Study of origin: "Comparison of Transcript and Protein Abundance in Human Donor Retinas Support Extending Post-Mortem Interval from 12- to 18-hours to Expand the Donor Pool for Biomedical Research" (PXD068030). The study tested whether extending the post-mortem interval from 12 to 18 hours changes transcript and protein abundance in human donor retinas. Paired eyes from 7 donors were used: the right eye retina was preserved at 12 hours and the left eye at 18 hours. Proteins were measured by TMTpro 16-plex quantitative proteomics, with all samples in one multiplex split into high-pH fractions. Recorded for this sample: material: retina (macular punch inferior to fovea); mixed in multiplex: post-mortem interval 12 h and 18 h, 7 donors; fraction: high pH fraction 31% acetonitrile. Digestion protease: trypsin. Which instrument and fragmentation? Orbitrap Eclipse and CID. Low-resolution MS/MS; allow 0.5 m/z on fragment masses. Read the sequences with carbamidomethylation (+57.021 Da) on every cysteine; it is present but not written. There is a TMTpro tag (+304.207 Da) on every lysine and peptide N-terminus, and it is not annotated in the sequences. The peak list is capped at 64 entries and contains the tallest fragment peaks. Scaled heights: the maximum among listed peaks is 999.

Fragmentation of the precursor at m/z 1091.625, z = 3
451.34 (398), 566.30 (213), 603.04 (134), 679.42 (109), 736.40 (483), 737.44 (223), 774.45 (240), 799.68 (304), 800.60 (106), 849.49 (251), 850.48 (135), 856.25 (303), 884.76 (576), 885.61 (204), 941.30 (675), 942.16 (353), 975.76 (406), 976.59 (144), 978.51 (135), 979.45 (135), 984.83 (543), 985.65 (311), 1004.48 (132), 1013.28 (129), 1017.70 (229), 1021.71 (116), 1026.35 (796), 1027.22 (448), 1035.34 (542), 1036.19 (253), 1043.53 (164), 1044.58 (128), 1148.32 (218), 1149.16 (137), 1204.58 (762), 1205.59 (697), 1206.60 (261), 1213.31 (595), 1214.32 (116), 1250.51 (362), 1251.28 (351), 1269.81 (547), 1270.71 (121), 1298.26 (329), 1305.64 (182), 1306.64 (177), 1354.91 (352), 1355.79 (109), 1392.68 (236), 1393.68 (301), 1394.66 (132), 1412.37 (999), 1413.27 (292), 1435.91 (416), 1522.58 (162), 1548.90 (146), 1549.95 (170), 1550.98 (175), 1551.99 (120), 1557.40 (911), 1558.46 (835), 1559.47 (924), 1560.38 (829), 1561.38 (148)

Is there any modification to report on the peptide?
No, none to report.

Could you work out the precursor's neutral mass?
Evaluating 3 × (m/z − 1.00728) gives 3271.853 Da.

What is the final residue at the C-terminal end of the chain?
Lysine (K).

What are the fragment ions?
451.34 [y1] | 566.30 [y2] | 679.42 [y3] | 736.40 [y4] | 849.49 [y5] | 978.51 [y6] | 1204.58 [y8] | 603.04 [y8²⁺] | 1305.64 [y9] | 1392.68 [y10] | 1250.51 [y20²⁺] | 774.45 [b4] | 1043.53 [b6] | 1354.91 [b9] | 799.68 [b11²⁺] | 856.25 [b12²⁺] | 884.76 [b13²⁺] | 941.30 [b14²⁺] | 984.83 [b15²⁺] | 1035.34 [b16²⁺] | 1148.32 [b18²⁺] | 737.44 [y4 iso1] | 850.48 [y5 iso1] | 1044.58 [b6 iso1] | 1205.59 [y8 iso1] | 1306.64 [y9 iso1] | 1355.79 [b9 iso1]

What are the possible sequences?
VIQELRPTLNELGISTPEELGLDK
Reliability: 99%
Alternative assignments: none in contention